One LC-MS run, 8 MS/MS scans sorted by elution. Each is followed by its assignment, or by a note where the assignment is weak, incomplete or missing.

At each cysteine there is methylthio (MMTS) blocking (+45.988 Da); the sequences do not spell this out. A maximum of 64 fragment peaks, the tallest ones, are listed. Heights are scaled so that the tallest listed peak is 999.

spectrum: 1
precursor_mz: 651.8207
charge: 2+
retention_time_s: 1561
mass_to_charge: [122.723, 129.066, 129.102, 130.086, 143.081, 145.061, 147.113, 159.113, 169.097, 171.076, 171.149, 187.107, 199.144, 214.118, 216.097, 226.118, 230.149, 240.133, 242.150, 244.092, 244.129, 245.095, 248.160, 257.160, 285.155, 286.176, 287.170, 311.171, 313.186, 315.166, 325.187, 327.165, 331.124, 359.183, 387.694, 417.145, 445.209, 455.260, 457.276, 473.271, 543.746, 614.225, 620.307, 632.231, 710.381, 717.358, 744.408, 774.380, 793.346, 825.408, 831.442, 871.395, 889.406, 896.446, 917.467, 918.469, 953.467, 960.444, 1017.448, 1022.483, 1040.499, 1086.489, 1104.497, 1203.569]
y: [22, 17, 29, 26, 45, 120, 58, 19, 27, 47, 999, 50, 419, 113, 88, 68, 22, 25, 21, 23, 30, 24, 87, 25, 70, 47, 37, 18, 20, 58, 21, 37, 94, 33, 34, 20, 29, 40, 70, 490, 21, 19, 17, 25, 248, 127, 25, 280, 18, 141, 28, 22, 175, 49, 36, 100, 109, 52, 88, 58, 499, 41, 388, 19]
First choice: VVSGADGPM[Oxidation]PQTK - confident, 99%
Precursor neutral mass: 1301.627 Da
Annotation:
- int. GA, 129.07
- y1-H2O, 129.10
- y1-NH3, 130.09
- int. SG, 145.06
- y1, 147.11
- int. VS-CO, 159.11
- int. VS-H2O, 169.10
- a2, 171.15
- int. VS, 187.11
- b2, 199.14
- int. SGA, 216.10
- int. PQ, 226.12
- y2-H2O, 230.15
- int. GAD, 244.09
- int. VSG, 244.13
- int. PM[Oxidation], 245.10
- y2, 248.16
- b3, 286.18
- int. VSGA, 315.17
- b4-H2O, 325.19
- int. PQT, 327.17
- int. SGAD, 331.12
- y6++, 359.18
- y7++, 387.69
- int. DGPM[Oxidation], 417.15
- y8++, 445.21
- y4-H2O, 455.26
- y4, 473.27
- y11-H2O++, 543.75
- y5, 620.31
- y7-CH4SO, 710.38
- y6, 717.36
- y7, 774.38
- y8-CH4SO, 825.41
- y8-H2O, 871.40
- y8, 889.41
- y9-CH4SO, 896.45
- y10-CH4SO, 953.47
- y9, 960.44
- y11-CH4SO, 1040.50
- y11-H2O, 1086.49
- y11, 1104.50
- y12, 1203.57

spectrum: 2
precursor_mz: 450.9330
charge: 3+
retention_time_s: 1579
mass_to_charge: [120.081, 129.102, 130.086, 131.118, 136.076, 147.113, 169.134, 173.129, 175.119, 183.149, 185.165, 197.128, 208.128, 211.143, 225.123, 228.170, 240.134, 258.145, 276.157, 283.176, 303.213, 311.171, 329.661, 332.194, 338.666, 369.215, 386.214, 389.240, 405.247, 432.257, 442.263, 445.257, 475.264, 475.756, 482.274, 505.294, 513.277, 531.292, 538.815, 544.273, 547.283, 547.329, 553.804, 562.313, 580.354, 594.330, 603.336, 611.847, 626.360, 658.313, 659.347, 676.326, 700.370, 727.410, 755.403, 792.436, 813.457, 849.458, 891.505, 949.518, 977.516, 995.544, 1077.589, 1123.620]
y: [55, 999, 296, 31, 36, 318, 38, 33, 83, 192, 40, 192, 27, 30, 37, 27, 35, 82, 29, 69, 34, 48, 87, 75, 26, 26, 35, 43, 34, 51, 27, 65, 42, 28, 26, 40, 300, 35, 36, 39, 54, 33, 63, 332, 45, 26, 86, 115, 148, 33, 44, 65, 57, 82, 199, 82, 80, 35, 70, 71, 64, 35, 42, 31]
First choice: KVNT[Dehydrated]LIRPDGQK - fairly confident, 85%
Precursor neutral mass: 1349.777 Da
Annotation:
- y1-H2O, 129.10
- y1-NH3, 130.09
- y1, 147.11
- b2-NH3, 211.14
- b2, 228.17
- y2-NH3, 258.15
- int. NT[Dehydrated]L, 311.17
- y3, 332.19
- prec-NH3+++, 445.26
- int. IRPD, 482.27
- y9++, 505.29
- b10++, 538.82
- y5, 544.27
- y10-NH3++, 553.80
- y10++, 562.31
- b11-NH3++, 594.33
- y11-NH3++, 603.34
- y11++, 611.85
- y6, 700.37
- y7, 813.46
- y10, 1123.62

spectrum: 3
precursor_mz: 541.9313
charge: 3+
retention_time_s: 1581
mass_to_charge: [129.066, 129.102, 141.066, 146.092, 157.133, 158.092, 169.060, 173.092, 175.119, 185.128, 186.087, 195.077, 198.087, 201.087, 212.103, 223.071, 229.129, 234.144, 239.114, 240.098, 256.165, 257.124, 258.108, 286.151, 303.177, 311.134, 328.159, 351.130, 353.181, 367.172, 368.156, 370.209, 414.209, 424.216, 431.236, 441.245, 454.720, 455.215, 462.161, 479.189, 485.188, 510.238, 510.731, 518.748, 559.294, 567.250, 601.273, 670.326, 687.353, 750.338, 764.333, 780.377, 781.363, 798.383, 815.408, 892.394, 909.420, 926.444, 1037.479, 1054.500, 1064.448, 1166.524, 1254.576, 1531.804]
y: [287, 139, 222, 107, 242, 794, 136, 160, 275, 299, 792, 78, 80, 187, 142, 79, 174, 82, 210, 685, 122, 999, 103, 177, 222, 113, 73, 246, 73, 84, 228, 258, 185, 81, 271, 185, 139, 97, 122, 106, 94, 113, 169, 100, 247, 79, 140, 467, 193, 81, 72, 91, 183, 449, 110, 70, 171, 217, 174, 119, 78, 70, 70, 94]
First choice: not identified
Precursor neutral mass: 1622.772 Da

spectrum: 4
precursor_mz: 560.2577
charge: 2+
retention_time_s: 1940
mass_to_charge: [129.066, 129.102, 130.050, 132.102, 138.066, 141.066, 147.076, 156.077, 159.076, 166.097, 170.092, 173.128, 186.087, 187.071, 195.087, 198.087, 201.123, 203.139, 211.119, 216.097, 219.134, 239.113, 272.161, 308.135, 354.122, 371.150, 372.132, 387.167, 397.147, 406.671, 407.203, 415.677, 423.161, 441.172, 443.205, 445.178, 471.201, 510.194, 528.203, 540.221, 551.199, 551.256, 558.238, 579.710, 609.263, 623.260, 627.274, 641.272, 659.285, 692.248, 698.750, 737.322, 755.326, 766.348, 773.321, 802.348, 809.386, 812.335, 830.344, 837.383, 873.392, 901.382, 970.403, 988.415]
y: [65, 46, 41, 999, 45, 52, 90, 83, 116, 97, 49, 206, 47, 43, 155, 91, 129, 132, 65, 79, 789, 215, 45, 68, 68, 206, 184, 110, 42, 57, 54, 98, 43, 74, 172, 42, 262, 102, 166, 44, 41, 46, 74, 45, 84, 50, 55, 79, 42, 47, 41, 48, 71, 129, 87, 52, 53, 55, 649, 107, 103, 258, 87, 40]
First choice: M[Oxidation]SHVSTGGGASL - confident, 98%
Precursor neutral mass: 1118.501 Da
Annotation:
- int. GA, 129.07
- y1, 132.10
- int. TG-H2O, 141.07
- int. TG, 159.08
- int. GGA, 186.09
- int. TGG-H2O, 198.09
- y2-H2O, 201.12
- int. TGG, 216.10
- y2, 219.13
- y3-H2O, 272.16
- b3-CH4SO, 308.14
- b3-H2O, 354.12
- b3, 372.13
- b8++, 387.17
- b9-H2O++, 406.67
- b4-CH4SO, 407.20
- b9++, 415.68
- a4, 443.21
- b4, 471.20
- b5-H2O, 540.22
- prec-H2O++, 551.26
- b5, 558.24
- b6-H2O, 641.27
- b6, 659.29
- b9-CH4SO, 766.35
- b8, 773.32
- a9, 802.35
- b9-H2O, 812.34
- b9, 830.34
- b10-CH4SO, 837.38
- a10, 873.39
- b10, 901.38
- b11-H2O, 970.40
- b11, 988.42

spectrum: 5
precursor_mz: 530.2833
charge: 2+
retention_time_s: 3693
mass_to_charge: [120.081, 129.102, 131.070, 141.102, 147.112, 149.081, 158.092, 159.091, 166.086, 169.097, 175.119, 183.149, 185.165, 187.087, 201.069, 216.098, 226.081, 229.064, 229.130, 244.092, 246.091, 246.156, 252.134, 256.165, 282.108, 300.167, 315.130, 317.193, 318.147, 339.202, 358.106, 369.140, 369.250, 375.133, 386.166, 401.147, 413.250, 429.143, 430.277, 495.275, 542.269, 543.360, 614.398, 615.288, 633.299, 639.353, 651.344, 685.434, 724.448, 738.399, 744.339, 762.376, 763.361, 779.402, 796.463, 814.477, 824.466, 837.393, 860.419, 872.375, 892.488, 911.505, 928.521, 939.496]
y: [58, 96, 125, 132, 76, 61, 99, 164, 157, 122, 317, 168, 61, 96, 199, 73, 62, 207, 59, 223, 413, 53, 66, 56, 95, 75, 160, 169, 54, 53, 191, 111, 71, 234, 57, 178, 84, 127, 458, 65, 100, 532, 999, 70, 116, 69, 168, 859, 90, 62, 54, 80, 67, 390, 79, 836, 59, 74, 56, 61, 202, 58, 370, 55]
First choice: MNEAAILAAR - confident, 99%
Precursor neutral mass: 1058.552 Da
Annotation:
- y1-NH3, 158.09
- y1, 175.12
- int. NE-CO, 216.10
- int. NE-H2O, 226.08
- b2-NH3, 229.06
- y2-NH3, 229.13
- int. NE, 244.09
- b2, 246.09
- y2, 246.16
- int. AAI, 256.17
- y3-NH3, 300.17
- int. NEA, 315.13
- y3, 317.19
- b3-NH3, 358.11
- int. AAIL, 369.25
- b3, 375.13
- int. NEAA, 386.17
- y4-NH3, 413.25
- b4-NH3, 429.14
- y4, 430.28
- y5, 543.36
- y6, 614.40
- y7, 685.43
- y8-H2O, 796.46
- y8, 814.48
- y9, 928.52

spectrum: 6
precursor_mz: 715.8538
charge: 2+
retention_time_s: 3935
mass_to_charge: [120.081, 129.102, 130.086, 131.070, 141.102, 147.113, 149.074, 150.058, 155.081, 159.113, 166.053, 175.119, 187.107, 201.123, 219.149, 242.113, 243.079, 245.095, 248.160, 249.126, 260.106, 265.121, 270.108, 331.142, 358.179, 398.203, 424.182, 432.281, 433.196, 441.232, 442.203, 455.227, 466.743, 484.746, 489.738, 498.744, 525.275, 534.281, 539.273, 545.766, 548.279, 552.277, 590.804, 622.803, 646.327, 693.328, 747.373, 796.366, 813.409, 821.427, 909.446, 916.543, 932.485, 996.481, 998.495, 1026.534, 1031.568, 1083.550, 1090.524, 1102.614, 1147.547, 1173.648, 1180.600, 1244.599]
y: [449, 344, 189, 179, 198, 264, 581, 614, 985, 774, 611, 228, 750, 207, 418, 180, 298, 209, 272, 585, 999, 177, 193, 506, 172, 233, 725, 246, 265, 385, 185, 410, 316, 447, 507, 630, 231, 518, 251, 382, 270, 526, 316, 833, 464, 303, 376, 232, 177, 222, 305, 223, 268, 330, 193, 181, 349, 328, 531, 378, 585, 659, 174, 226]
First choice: VSPGPGDKPM[Oxidation]ISVM - fairly confident, 95%
Precursor neutral mass: 1429.693 Da
Annotation:
- y1, 150.06
- a2, 159.11
- b2, 187.11
- int. SPG, 242.11
- y2, 249.13
- int. PGD, 270.11
- int. PM[Oxidation]I, 358.18
- int. PGDK, 398.20
- int. PGPGD, 424.18
- b11-H2O++, 539.27
- y10++, 545.77
- b11++, 548.28
- int. PGPGDK, 552.28
- y12-CH4SO++, 590.80
- y12++, 622.80
- y6, 693.33
- y7, 821.43
- y11-CH4SO, 1083.55
- y10, 1090.52
- y11, 1147.55
- y12-CH4SO, 1180.60
- y12, 1244.60

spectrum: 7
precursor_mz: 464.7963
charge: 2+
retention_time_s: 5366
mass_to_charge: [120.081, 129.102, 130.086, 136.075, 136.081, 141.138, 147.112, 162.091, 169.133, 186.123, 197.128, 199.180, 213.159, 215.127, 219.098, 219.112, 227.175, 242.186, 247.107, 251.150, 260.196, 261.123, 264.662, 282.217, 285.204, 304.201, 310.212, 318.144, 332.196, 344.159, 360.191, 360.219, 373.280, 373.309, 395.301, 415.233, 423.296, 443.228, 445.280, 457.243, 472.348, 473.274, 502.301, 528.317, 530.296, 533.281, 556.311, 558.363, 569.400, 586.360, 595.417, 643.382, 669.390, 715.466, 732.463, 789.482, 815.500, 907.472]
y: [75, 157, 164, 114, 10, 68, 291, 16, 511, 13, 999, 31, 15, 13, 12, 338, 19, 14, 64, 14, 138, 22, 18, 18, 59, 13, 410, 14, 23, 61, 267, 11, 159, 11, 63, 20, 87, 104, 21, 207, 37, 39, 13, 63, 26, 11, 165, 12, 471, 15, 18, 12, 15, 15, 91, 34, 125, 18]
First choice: [Delta:H(2)C(2)]-IGYPVLIK - fairly confident, 90%
Precursor neutral mass: 927.578 Da
Annotation:
- y1-H2O, 129.10
- y1-NH3, 130.09
- immonium Y, 136.08
- y1, 147.11
- a2, 169.13
- b2, 197.13
- int. LI-CO, 199.18
- int. VL, 213.16
- int. LI, 227.18
- y2-H2O, 242.19
- y2, 260.20
- int. YP, 261.12
- y5++, 285.20
- int. PVL, 310.21
- int. GYP, 318.14
- a3, 332.20
- b3, 360.19
- y3, 373.28
- int. PVLI, 423.30
- b4, 457.24
- y4, 472.35
- int. YPVL, 473.27
- a5, 528.32
- b5, 556.31
- y5, 569.40
- b6, 669.39
- y6, 732.46
- y7, 789.48

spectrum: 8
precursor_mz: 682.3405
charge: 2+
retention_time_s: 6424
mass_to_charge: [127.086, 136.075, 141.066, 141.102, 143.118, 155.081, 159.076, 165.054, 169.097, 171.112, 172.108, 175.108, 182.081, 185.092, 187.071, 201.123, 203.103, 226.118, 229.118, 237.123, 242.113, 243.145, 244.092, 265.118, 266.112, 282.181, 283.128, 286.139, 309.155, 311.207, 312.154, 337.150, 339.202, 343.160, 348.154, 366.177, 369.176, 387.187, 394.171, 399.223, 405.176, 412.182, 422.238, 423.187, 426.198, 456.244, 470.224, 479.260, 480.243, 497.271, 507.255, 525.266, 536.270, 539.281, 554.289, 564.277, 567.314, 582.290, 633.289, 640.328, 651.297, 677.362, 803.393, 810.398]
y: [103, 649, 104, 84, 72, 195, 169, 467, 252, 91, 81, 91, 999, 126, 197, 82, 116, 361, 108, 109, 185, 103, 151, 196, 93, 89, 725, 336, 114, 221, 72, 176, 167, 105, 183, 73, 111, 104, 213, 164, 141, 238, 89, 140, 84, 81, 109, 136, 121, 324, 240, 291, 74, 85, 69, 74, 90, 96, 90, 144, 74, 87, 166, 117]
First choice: GEGPAIGIDLGTTY - confident, 99%
Precursor neutral mass: 1362.666 Da
Annotation:
- int. GP-CO, 127.09
- immonium Y, 136.08
- int. PA-CO, 141.10
- int. IG-CO, 143.12
- int. GP, 155.08
- a2, 159.08
- int. PA, 169.10
- int. IG, 171.11
- int. TT-CO, 175.11
- y1, 182.08
- int. TT-H2O, 185.09
- b2, 187.07
- int. ID-CO, 201.12
- int. TT, 203.10
- int. GPA, 226.12
- int. ID, 229.12
- b3, 244.09
- y2-H2O, 265.12
- int. PAI, 282.18
- y2, 283.13
- int. GID, 286.14
- int. GPAI, 339.20
- int. DLGT, 387.19
- b5-H2O, 394.17
- int. IGID, 399.22
- b5, 412.18
- y4-H2O, 423.19
- a6, 497.27
- b6-H2O, 507.26
- b6, 525.27
- y5-H2O, 536.27
- a7, 554.29
- b7-H2O, 564.28
- int. PAIGID, 567.31
- b7, 582.29
- y6-H2O, 651.30
- b8-H2O, 677.36
- b9, 810.40

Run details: Species of origin: Marchantia polymorpha. Peptides were generated by digestion with trypsin. MS/MS on Orbitrap Exploris 480, fragmentation by HCD.